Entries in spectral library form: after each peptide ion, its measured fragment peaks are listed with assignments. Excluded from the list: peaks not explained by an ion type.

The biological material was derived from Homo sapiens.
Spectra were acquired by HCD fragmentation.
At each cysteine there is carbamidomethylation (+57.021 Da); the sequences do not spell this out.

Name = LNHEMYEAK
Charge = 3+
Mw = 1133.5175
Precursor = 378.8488
# mz;height (%);assignment
102.056;25.6;immonium E
104.054;3.1;immonium M
110.072;33.4;immonium H
129.103;100.0;y1-H2O+
130.087;61.6;y1-NH3+
136.076;96.9;immonium Y
147.113;74.5;y1+
200.140;4.2;a2+
201.125;6.9;y2-NH3+
218.151;31.5;y2+
252.110;13.5;internal NH
267.110;3.9;internal HE
329.185;12.4;y3-H2O+
347.192;3.9;y3+
365.192;3.4;b3+
454.205;8.3;y7++
502.711;3.7;y8-NH3++
510.256;9.9;y4+
511.229;9.6;y8++
641.299;3.8;y5+
$$$$
Confidence: 99%

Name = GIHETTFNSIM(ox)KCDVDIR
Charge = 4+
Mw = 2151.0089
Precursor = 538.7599
# mz;height (%);assignment
102.055;4.4;immonium E
110.072;22.2;immonium H
120.081;76.6;immonium F
143.118;6.3;a2+
158.092;4.6;y1-NH3+
173.128;9.8;internal SI-CO
175.119;21.9;y1+
201.123;5.8;internal SI
202.082;3.3;internal NS
267.108;10.0;internal HE
271.175;5.7;y2-NH3+
288.203;100.0;y2+
290.161;7.7;b3-H2O+
308.171;11.3;b3+
403.229;10.6;y3+
437.214;8.8;b4+
502.299;5.3;y4+
520.255;4.3;b5-H2O+
526.747;6.0;y8++
617.325;8.9;y5+
621.299;11.2;b6-H2O+
639.313;6.9;b6+
777.354;16.7;y6+
905.450;9.3;y7+
988.488;8.4;y8-CH4SO+
$$$$
Confidence: 99%

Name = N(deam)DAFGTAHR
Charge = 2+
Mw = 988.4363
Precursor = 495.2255
# mz;height (%);assignment
110.072;4.2;immonium H
120.081;26.1;immonium F
141.066;1.6;internal GT-H2O
158.093;1.6;y1-NH3+
159.076;5.4;internal GT
175.119;20.5;y1+
187.072;3.4;internal DA
191.118;12.4;internal AF-CO
203.066;11.9;a2+
219.113;4.4;internal AF
231.061;92.9;b2+
271.146;3.7;y5++
274.103;6.8;a3+
284.087;1.7;b3-H2O+
295.151;2.0;y2-NH3+
302.098;35.2;b3+
312.178;8.1;y2+
335.674;3.8;y6-H2O++
344.680;12.6;y6++
367.172;1.7;internal GTAH
380.199;8.0;y7++
383.215;10.3;y3+
437.712;1.6;y8++
484.263;14.3;y4+
486.223;2.0;precursor-H2O++
523.275;7.5;y5-H2O+
524.256;4.1;y5-NH3+
541.284;100.0;y5+
670.341;2.5;y6-H2O+
671.330;2.6;y6-NH3+
688.353;52.9;y6+
742.362;1.9;y7-NH3+
759.391;21.0;y7+
874.418;2.8;y8+
$$$$
Confidence: 99%